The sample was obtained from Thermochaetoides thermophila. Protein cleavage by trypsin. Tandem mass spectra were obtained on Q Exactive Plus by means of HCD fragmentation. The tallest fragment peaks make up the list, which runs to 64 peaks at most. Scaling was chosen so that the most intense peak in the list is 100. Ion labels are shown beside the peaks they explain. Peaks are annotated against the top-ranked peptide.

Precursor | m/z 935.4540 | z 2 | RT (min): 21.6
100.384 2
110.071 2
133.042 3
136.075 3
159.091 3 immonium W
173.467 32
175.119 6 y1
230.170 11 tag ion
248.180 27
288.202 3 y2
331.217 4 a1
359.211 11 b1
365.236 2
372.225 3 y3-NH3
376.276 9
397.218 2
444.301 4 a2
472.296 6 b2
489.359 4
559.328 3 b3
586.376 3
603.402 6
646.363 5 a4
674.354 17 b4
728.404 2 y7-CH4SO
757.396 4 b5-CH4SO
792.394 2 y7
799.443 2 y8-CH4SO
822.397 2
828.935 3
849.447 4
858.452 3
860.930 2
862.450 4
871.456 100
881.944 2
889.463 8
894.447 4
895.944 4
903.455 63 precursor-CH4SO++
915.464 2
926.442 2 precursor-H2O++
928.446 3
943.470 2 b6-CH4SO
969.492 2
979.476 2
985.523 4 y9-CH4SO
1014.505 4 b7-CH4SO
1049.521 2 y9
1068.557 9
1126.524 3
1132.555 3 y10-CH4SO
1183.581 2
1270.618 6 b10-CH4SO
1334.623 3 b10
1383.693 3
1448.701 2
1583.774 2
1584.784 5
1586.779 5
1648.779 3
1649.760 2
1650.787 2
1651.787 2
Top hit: [+229.1629]-EISDM[+15.9949]WAGQAM[+15.9949]TLR
Match confidence: 99%
Modifications: a TMT 6/10/11-plex tag on the N-terminus, oxidation on M5 and oxidation on M11; Elemental formula: C76[13C]4H129N20[15N]O26S2; Monoisotopic mass: 1868.8964 Da; Bonds covered: 9 of 13; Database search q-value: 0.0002; Organism: Chaetomium thermophilum; Order not shown by the fragments: W6-A7, G8-A10, M11-T12